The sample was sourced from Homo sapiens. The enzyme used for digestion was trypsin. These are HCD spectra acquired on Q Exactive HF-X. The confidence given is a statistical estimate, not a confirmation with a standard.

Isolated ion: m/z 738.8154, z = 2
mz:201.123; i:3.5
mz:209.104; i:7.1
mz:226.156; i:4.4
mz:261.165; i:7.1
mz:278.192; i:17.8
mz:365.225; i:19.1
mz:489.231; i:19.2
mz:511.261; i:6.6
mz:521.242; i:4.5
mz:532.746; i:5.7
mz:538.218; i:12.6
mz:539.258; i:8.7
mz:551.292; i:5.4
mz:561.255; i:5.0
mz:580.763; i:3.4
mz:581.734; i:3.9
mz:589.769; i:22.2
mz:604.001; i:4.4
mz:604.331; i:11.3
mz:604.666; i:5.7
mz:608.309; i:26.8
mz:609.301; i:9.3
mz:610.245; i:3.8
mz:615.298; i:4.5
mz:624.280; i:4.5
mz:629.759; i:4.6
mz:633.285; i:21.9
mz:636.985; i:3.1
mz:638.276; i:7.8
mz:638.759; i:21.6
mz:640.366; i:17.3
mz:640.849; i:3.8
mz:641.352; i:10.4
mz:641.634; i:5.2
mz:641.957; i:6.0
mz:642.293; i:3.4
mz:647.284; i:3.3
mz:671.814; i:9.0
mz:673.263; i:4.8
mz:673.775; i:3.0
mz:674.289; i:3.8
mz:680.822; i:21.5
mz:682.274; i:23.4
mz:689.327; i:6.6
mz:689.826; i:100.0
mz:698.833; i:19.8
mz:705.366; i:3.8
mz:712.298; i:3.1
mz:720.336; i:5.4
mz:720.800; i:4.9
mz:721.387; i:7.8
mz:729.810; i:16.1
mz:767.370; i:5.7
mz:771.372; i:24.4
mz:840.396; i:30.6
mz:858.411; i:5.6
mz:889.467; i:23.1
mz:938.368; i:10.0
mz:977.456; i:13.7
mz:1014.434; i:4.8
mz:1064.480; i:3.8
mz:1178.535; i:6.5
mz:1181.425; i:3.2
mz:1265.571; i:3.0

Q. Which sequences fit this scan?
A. LSGGSHS(ph)YGGESPR(+6)
Reliability: 99%

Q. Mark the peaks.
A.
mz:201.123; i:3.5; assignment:b2
mz:209.104; i:7.1; assignment:unassigned
mz:226.156; i:4.4; assignment:unassigned
mz:261.165; i:7.1; assignment:y2-NH3
mz:278.192; i:17.8; assignment:y2
mz:365.225; i:19.1; assignment:y3
mz:489.231; i:19.2; assignment:y9-H3PO4²⁺
mz:511.261; i:6.6; assignment:a6
mz:521.242; i:4.5; assignment:b6-H2O
mz:532.746; i:5.7; assignment:y10-H3PO4²⁺
mz:538.218; i:12.6; assignment:y9²⁺
mz:539.258; i:8.7; assignment:b6
mz:551.292; i:5.4; assignment:y5
mz:561.255; i:5.0; assignment:y11-H3PO4²⁺
mz:580.763; i:3.4; assignment:unassigned
mz:581.734; i:3.9; assignment:y10²⁺
mz:589.769; i:22.2; assignment:y12-H3PO4²⁺
mz:604.001; i:4.4; assignment:unassigned
mz:604.331; i:11.3; assignment:unassigned
mz:604.666; i:5.7; assignment:unassigned
mz:608.309; i:26.8; assignment:y6
mz:609.301; i:9.3; assignment:unassigned
mz:610.245; i:3.8; assignment:y11²⁺
mz:615.298; i:4.5; assignment:unassigned
mz:624.280; i:4.5; assignment:unassigned
mz:629.759; i:4.6; assignment:unassigned
mz:633.285; i:21.9; assignment:y13-H3PO4²⁺
mz:636.985; i:3.1; assignment:unassigned
mz:638.276; i:7.8; assignment:unassigned
mz:638.759; i:21.6; assignment:y12²⁺
mz:640.366; i:17.3; assignment:unassigned
mz:640.849; i:3.8; assignment:unassigned
mz:641.352; i:10.4; assignment:unassigned
mz:641.634; i:5.2; assignment:unassigned
mz:641.957; i:6.0; assignment:unassigned
mz:642.293; i:3.4; assignment:unassigned
mz:647.284; i:3.3; assignment:unassigned
mz:671.814; i:9.0; assignment:unassigned
mz:673.263; i:4.8; assignment:y13-H2O²⁺
mz:673.775; i:3.0; assignment:unassigned
mz:674.289; i:3.8; assignment:unassigned
mz:680.822; i:21.5; assignment:unassigned
mz:682.274; i:23.4; assignment:y13²⁺
mz:689.327; i:6.6; assignment:unassigned
mz:689.826; i:100.0; assignment:precursor-H3PO4²⁺
mz:698.833; i:19.8; assignment:unassigned
mz:705.366; i:3.8; assignment:unassigned
mz:712.298; i:3.1; assignment:unassigned
mz:720.336; i:5.4; assignment:unassigned
mz:720.800; i:4.9; assignment:unassigned
mz:721.387; i:7.8; assignment:unassigned
mz:729.810; i:16.1; assignment:precursor-H2O²⁺
mz:767.370; i:5.7; assignment:unassigned
mz:771.372; i:24.4; assignment:y7
mz:840.396; i:30.6; assignment:y8-H3PO4
mz:858.411; i:5.6; assignment:unassigned
mz:889.467; i:23.1; assignment:unassigned
mz:938.368; i:10.0; assignment:y8
mz:977.456; i:13.7; assignment:y9-H3PO4
mz:1014.434; i:4.8; assignment:b11-H3PO4
mz:1064.480; i:3.8; assignment:y10-H3PO4
mz:1178.535; i:6.5; assignment:y12-H3PO4
mz:1181.425; i:3.2; assignment:b12-H2O
mz:1265.571; i:3.0; assignment:y13-H3PO4

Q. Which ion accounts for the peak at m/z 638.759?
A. m/z: 638.759 | Ion: y12²⁺ | Description: the last 12 residues (GGSHSYGGESPR), charge 2+